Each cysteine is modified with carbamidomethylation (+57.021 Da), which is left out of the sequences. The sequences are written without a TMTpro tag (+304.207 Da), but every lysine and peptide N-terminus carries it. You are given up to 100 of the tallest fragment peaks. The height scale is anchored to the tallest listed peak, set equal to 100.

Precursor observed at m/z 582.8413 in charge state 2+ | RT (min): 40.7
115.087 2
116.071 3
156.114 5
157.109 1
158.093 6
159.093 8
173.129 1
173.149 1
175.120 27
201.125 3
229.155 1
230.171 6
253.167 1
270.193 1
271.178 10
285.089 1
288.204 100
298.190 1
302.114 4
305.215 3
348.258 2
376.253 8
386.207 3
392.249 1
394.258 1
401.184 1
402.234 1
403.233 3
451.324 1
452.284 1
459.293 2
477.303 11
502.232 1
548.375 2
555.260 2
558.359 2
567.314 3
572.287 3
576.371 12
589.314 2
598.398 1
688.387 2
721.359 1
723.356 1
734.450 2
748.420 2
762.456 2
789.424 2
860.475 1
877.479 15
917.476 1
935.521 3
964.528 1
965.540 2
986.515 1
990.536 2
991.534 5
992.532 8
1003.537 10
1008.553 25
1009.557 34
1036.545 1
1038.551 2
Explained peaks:
288.204,y2
175.120,y1
877.479,b5
576.371,b3
477.303,b2
271.178,y2-NH3
159.093,immonium W
376.253,b1
158.093,y1-NH3
302.114,WD internal
201.125,TV internal
305.215,cleaved tag
403.233,y3
572.287,y4-NH3
386.207,y3-NH3
348.258,a1
589.314,y4
789.424,y6
548.375,a3
558.359,b3-H2O
459.293,b2-H2O
688.387,y5
762.456,b4
401.184,VWD internal
157.109,y1-H2O
270.193,y2-H2O
502.232,TVWD internal
173.129,TV-CO internal
Proposed sequence: ATVWDLR (secure, 99%)
PTMs: only the fixed ones; Formula: C47[13C]7H86N12[15N]2O14; Theoretical neutral mass: 1163.6623 Da; Precursor error: +4.9 ppm; Matched intensity: 64%; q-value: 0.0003; Taxon: Mus musculus

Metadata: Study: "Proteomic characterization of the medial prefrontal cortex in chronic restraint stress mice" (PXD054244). In terms of species, the sample is from Mus musculus. Sample details: material: medial prefrontal cortex. Proteins were proteolysed with trypsin. Tandem mass spectra were obtained on Orbitrap Fusion Lumos.